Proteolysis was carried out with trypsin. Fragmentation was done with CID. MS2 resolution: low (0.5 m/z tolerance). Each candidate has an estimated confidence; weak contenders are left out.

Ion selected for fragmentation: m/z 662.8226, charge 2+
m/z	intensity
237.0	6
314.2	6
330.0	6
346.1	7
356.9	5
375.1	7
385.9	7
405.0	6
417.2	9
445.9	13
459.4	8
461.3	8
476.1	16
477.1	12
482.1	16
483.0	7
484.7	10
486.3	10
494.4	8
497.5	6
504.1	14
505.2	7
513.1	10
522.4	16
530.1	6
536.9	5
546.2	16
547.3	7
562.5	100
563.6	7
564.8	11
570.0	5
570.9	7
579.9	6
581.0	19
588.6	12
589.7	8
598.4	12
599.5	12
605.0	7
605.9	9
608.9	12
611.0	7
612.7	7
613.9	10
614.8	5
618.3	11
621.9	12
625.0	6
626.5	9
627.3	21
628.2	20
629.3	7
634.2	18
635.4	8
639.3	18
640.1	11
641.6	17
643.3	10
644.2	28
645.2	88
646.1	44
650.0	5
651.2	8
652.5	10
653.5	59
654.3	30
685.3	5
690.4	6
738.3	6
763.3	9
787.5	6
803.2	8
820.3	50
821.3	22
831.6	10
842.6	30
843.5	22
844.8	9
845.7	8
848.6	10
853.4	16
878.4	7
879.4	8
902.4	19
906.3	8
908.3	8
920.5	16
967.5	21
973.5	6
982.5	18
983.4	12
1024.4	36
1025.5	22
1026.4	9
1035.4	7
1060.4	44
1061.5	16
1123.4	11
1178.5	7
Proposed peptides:
#1 TYSADQLEAAQK (confidence 90%)
Calculated mass: 1323.6307 Da; Precursor error: -0.0 ppm; Backbone bonds with an ion: 8 of 11; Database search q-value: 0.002; Measured neutral mass: 1323.631 Da; Residues whose order the peaks leave open: T1-Y2, Q6-L7, A10-Q11
Labelled peaks:
ion	m/z
prec-H2O²⁺	653.5
y10	1060.4
y8	902.4
y10+i	1061.5
y5	546.2
y4	417.2
b8	908.3
b11	1178.5
y5+i	547.3
y3	346.1
a2	237.0
b4-H2O	405.0
y9	973.5
y7	787.5